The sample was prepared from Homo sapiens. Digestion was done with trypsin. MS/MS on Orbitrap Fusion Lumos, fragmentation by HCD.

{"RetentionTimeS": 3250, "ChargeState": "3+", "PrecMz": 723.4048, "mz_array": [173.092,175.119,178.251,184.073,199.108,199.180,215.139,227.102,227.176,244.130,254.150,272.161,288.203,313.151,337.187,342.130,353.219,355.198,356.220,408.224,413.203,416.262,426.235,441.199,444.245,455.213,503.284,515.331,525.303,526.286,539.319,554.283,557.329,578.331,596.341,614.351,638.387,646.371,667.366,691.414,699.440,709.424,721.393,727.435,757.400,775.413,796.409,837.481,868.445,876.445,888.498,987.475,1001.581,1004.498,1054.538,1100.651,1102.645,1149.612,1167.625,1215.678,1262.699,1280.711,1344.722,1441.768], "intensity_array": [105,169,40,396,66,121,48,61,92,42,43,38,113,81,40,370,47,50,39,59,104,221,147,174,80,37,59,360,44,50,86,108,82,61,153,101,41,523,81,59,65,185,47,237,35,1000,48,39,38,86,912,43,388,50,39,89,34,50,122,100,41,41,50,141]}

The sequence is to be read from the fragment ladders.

Charge 3+ and m/z 723.4048 put the neutral mass of the precursor at 2167.193 Da.

y ladder from the C-terminus, baseline water + proton = 19.018:
y1 175.119: +156.101 = R
y2 288.203: +113.084 = L/I
y3 416.262: +128.059 = Q
y4 515.331: +99.069 = V
y5 646.371: +131.040 = M
y6 775.413: +129.042 = E
y7 888.498: +113.085 = L/I
y8 1001.581: +113.083 = L/I
y9 1100.651: +99.070 = V
y10 1215.678: +115.027 = D
y11 1344.722: +129.044 = E
y12 1441.768: +97.046 = P
From the last y ion to the whole peptide (MH+): 726.43 = a stretch that the mass alone does not identify

b series | from N-terminus | start H+ (1.007):
b2 173.092: +172.085 = a gap (could be A + T, in either order)
b3 244.130: +71.038 = A
b5 444.245: +200.115 = a gap (could be L/I + S, or T + V, in either order)
b6 557.329: +113.084 = L/I
b7 614.351: +57.022 = G
b8 727.435: +113.084 = L/I
b(n) 1167.625: +440.190 = a stretch that the mass alone does not identify
b(n) 1280.711: +113.086 = L/I

Partial sequence: [172.085 Da]A[200.115 Da]LGLPEDVLLEMVQLR. Mass does not tell L from I, so L stands for either.

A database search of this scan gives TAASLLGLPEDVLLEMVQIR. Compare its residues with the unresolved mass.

Gap 172.085 -> TA (172.085)
Gap 200.115 -> SL (200.116)
Peptide mass: 2167.192 Da (calculated).

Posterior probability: 99%
Fragment assignments: 173.092 -> b2, 175.119 -> y1, 199.108 -> internal PE-CO, 227.102 -> internal PE, 244.130 -> b3, 254.150 -> internal ASL-H2O, 272.161 -> internal ASL, 288.203 -> y2, 313.151 -> b4-H2O, 342.130 -> internal PED, 416.262 -> y3, 426.235 -> b5-H2O, 441.199 -> internal PEDV, 444.245 -> b5, 455.213 -> internal LPED, 515.331 -> y4, 539.319 -> b6-H2O, 554.283 -> internal PEDVL, 557.329 -> b6, 596.341 -> b7-H2O, 614.351 -> b7, 646.371 -> y5, 667.366 -> internal PEDVLL, 699.440 -> a8, 709.424 -> b8-H2O, 721.393 -> y12++, 727.435 -> b8, 757.400 -> y6-H2O, 775.413 -> y6, 888.498 -> y7, 1001.581 -> y8, 1100.651 -> y9, 1149.612 -> b12-H2O, 1167.625 -> b12, 1215.678 -> y10, 1262.699 -> b13-H2O, 1280.711 -> b13, 1344.722 -> y11, 1441.768 -> y12
Another precursor seems to contribute: IIEYSVYLAIQSSQAGGELK (3+, m/z 723.72): 227.176 -> b2, 356.220 -> b3, 503.284 -> y5, 868.445 -> b7, 876.445 -> y9, 1004.498 -> y10